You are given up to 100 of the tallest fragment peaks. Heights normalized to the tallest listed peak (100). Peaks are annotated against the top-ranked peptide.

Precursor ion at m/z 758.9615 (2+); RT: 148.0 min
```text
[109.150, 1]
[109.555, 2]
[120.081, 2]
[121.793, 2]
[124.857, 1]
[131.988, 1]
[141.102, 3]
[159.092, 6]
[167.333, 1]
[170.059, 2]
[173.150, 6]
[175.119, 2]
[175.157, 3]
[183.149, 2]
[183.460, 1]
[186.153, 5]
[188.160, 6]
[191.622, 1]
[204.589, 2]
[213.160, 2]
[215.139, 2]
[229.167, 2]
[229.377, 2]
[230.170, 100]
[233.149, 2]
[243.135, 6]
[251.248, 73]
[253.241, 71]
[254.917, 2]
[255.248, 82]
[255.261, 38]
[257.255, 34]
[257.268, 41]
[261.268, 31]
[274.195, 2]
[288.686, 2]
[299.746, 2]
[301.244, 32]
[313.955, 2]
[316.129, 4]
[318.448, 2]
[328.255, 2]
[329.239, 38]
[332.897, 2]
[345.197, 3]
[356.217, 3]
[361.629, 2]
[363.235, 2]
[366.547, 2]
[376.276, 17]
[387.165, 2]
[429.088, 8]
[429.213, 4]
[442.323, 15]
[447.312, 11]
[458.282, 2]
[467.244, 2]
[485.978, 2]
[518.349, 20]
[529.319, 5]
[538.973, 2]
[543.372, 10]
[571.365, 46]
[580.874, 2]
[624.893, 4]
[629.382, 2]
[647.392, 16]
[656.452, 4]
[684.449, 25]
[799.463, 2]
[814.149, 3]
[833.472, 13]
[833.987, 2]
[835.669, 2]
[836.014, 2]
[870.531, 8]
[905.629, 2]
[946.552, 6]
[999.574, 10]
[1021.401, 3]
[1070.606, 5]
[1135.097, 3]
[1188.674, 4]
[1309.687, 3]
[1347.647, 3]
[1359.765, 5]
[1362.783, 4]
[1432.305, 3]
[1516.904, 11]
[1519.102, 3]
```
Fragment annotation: 376.276 y1, 447.312 y2, 518.349 y3, 647.392 y4, 833.472 y5, 946.552 y6, 1188.674 y8, 329.239 b1, 442.323 b2, 571.365 b3, 684.449 b4, 870.531 b5, 999.574 b6, 1070.606 b7, 629.382 y4-H2O, 301.244 a1, 543.372 a3, 656.452 a4, 1516.904 parent, 356.217 internal IEL, 387.165 internal WEA, 429.213 internal ELW, 159.092 immonium W, 230.170 intact tag
Best match: [TMT6plex]-VIELWEAAK[TMT6plex] - near certain, 99%
Share of listed intensity explained: 44%
Bond coverage: 8 of 8
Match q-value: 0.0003
Protein match: Low density lipoprotein receptor-related protein associated protein 1 (A0A3Q2E5P7)
Observed mass: 1515.908 Da
Residues whose order the peaks leave open: none

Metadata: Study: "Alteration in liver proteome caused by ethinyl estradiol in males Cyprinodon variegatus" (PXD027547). The origin of the sample is Cyprinodon variegatus. The proteins underwent trypsin digestion. Mass spectrometer used: LTQ Orbitrap Elite.